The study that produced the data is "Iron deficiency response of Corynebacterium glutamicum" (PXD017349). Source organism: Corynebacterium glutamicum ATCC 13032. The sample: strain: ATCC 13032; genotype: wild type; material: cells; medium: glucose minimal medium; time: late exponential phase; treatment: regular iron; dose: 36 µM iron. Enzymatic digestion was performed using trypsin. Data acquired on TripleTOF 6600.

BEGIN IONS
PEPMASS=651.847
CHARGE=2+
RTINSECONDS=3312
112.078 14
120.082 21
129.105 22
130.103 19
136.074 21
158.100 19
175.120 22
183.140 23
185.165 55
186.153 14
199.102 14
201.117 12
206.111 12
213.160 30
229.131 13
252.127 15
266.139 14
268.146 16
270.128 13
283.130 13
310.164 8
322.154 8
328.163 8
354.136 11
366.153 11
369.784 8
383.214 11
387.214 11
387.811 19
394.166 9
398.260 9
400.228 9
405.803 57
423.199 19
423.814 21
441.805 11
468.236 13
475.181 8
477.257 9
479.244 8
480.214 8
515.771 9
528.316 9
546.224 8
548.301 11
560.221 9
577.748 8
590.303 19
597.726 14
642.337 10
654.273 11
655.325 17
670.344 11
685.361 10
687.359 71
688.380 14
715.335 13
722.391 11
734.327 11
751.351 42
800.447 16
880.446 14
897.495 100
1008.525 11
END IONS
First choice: IVEPLPNAM(+15.99)FR [90%]
Modifications: oxidation on M9
Molecular formula: C59H95N15O16S
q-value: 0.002
Source protein: Translation initiation factor IF-1 (infA, Q8NSV7)
Protein positions: 13-23
Species: Corynebacterium glutamicum
Measured neutral mass: 1301.679 Da
Fragment assignments: imm F 120.082; y1 175.120; a2 185.165; b2 213.160; y5-CH4SO 590.303; y6-CH4SO 687.359; y6-NH3 734.327; y6 751.351; y7-CH4SO 800.447; y8-CH4SO 897.495